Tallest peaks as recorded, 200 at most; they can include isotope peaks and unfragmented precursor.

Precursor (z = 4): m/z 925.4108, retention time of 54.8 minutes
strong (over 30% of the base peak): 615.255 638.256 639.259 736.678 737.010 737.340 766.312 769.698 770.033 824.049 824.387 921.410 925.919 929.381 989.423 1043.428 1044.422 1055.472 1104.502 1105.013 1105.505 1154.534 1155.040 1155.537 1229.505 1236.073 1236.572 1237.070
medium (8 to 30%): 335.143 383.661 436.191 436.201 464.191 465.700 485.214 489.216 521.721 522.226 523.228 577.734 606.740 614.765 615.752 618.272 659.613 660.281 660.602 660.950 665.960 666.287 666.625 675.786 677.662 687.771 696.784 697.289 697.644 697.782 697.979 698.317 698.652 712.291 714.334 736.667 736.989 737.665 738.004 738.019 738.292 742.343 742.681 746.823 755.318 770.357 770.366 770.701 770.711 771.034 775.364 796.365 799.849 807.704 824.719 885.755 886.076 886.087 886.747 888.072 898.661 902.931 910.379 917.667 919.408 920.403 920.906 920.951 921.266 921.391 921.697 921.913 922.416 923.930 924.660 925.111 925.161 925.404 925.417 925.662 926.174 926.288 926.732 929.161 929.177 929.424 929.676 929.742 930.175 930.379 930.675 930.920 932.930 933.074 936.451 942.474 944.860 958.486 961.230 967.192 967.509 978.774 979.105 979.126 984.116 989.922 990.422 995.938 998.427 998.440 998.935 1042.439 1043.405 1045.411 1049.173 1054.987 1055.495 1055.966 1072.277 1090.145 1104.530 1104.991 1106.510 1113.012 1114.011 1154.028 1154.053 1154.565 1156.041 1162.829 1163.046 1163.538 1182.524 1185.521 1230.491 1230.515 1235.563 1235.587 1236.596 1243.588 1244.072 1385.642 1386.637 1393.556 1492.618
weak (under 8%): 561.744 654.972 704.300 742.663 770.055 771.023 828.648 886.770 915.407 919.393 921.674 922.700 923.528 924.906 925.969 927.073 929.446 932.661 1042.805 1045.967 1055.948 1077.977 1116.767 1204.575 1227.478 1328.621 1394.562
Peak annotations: y2 = 335.143; y6 2+ = 383.661; y3 = 436.201; internal-YWN = 464.191; y4 = 523.228; y9-NH3 2+ = 606.740; y9 2+ = 615.255; y9 2+ iso1 = 615.752; y5 = 638.256; y5 iso1 = 639.259; b19 3+ = 665.960; b11-H2O 2+ = 666.287; y10-H2O 2+ = 687.771; y10 2+ = 696.784; y10 2+ iso1 = 697.289; b21 3+ = 736.678; b21 3+ iso1 = 737.010; b21 3+ iso2 = 737.340; y6 = 766.312; b22 3+ = 769.698; b22 3+ iso1 = 770.033; b22 3+ iso2 = 770.366; b22 3+ iso3 = 770.701; b23 3+ = 824.049; b23 3+ iso1 = 824.387; b23 3+ iso2 = 824.719; b24 3+ = 886.076; b17-H2O 2+ = 910.379; b17 2+ = 919.408; prec 4+ = 925.417; prec 4+ iso1 = 925.662; prec 4+ iso2 = 925.919; prec 4+ iso3 = 926.174; y7 = 929.381; b19-H2O 2+ = 989.423; b19-H2O 2+ iso1 = 989.922; b19-H2O 2+ iso2 = 990.422; b19 2+ = 998.427; b19 2+ iso1 = 998.935; y8 = 1043.428; y8 iso1 = 1044.422; b20-H2O 2+ = 1045.967; b20 2+ = 1054.987; b20 2+ iso1 = 1055.495; b21 2+ = 1104.502; b21 2+ iso1 = 1105.013; b21 2+ iso2 = 1105.505; b22 2+ = 1154.028; y9 = 1229.505; y9 iso1 = 1230.515; b23 2+ = 1235.563; b24 2+ = 1328.621; b25 2+ = 1385.642
Best match: MYFLTAHHC(cam)GMGTASTAASIVVYWNYQN(deam)STC(cam)R
How sure: good, 90%
Modified residues: carbamidomethylation on C9, deamidation on N28 and carbamidomethylation on C31
Calculated mass: 3697.6211 Da
Explained intensity: 43%
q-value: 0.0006
Source protein: Protease 1 (P15636)
Location: 255-286
Taxon: Achromobacter lyticus
Residues the ladder does not order: M1-A17, A18-S19, C31-R32

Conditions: The sample is from Candidatus Lokiarchaeum ossiferum. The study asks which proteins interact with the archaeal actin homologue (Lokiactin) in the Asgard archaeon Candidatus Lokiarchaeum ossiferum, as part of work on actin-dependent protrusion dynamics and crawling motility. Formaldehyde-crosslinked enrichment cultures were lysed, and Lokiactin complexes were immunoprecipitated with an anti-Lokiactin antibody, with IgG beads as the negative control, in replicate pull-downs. Conditions of this sample: material: formaldehyde-crosslinked cell lysate; treatment: anti-Lokiactin antibody pull-down; extract: immunoprecipitation, on-bead digest. Digested with trypsin. For these measurements the instrument was timsTOF HT.